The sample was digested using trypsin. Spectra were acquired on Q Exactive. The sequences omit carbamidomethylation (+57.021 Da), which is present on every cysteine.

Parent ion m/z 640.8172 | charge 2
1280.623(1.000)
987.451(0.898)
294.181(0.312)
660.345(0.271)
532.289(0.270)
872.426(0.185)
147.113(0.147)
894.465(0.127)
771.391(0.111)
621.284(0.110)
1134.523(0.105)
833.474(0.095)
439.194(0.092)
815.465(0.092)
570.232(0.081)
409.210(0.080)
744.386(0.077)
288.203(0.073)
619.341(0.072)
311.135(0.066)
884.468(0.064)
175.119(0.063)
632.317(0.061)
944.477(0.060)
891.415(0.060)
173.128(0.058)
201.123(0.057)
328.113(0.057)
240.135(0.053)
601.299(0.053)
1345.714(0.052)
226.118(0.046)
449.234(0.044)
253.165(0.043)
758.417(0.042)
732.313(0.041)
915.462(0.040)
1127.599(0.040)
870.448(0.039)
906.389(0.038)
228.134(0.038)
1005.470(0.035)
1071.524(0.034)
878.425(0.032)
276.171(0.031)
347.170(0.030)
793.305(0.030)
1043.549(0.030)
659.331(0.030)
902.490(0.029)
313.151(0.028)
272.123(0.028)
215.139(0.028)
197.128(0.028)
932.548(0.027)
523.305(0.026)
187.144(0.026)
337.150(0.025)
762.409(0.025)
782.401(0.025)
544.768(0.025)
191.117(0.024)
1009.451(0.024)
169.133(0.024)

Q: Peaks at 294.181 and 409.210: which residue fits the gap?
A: The separation is 115.029, consistent with aspartate (D) at residue mass 115.027.

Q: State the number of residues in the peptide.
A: Peptide length = 10 residues.

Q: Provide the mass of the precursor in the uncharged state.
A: The calculation (m/z − 1.00728) × 2 returns 1279.620 Da.

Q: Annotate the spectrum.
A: 147.113 (y1), 294.181 (y2), 409.210 (y3), 621.284 (y5), 532.289 (b4), 660.345 (b5), 872.426 (b7), 987.451 (b8), 1134.523 (b9), 276.171 (y2-H2O), 732.313 (y6-NH3), 253.165 (b2-NH3), 1280.623 (precursor), 226.118 (QP internal), 328.113 (PDD internal)

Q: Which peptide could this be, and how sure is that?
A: LRFDQPDDFK (very strong)

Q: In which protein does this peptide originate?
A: Basement membrane-specific heparan sulfate proteoglycan core protein (HSPG2, P98160), residues 542 to 551.

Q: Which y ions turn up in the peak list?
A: y1, y2, y3 and y5.